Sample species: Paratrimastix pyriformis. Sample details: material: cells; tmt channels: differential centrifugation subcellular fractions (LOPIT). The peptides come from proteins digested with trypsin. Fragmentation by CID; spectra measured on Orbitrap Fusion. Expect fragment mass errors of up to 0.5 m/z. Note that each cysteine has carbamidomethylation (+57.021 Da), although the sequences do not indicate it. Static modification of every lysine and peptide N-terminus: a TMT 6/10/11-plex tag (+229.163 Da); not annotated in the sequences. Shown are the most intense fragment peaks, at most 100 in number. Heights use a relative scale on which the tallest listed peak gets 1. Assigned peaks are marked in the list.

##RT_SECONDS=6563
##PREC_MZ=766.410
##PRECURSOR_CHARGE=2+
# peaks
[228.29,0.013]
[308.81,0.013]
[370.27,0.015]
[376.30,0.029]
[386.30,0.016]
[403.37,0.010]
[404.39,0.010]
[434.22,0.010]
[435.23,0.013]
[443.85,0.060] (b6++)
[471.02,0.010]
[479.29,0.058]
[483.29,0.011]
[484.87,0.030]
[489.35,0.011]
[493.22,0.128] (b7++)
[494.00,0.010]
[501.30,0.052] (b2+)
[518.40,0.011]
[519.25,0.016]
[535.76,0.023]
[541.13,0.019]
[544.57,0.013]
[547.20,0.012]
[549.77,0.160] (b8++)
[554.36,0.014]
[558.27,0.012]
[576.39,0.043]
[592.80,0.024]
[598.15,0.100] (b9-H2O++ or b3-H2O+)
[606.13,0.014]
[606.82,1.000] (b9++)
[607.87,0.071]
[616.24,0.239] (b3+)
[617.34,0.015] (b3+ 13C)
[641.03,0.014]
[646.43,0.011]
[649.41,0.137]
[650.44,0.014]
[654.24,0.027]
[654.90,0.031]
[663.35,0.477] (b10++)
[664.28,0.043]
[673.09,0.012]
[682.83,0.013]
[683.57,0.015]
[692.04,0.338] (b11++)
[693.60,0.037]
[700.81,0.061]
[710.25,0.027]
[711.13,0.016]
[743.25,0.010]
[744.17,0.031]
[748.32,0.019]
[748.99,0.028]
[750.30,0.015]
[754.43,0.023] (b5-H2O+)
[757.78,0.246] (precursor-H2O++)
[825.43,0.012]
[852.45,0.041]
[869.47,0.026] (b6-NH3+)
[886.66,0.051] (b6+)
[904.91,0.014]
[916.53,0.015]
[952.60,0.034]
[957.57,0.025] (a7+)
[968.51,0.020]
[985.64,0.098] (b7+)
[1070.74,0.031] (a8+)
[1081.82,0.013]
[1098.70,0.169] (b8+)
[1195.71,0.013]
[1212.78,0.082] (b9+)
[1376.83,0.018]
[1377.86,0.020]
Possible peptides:
  RDDGVNVINIGM	99%
Molecular formula: C61[13C]4H111N18[15N]O21S
Theoretical neutral mass: 1530.8027 Da
Share of listed intensity explained: 72%
Cleavages seen: 8 of 11
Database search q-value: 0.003
Species: Paratrimastix pyriformis
Precursor neutral mass: 1530.805 Da
Termini: one end was not made by the enzyme
Residues whose order the peaks leave open: R1-D2, G4-N6